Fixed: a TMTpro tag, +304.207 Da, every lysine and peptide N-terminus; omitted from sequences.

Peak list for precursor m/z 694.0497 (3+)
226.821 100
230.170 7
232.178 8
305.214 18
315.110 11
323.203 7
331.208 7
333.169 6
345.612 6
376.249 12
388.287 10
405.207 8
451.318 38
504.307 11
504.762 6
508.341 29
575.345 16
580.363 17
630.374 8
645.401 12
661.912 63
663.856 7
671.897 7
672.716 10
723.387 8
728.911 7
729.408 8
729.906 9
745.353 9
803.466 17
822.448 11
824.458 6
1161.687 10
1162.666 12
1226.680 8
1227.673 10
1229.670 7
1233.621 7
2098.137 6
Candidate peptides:
1) M(ox)LEDQNLISAHGK | 90%
Modified residues: oxidation on M1 | Chemical formula: C77[13C]14H152N20[15N]4O28S | Calculated monoisotopic mass: 2079.1280 Da | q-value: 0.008 | Precursor neutral mass: 2079.127 Da | Order not shown by the fragments: M1-I8, S9-A10
Peak assignments: intact tag (305.214), y3^2 (323.203), y1 (451.318), y2 (508.341), b3-CH4SO (630.374), y3 (645.401), parent-CH4SO^3 (672.716), y5 (803.466)

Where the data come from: Proteins were digested with trypsin. The peptides were measured on Orbitrap Fusion Lumos.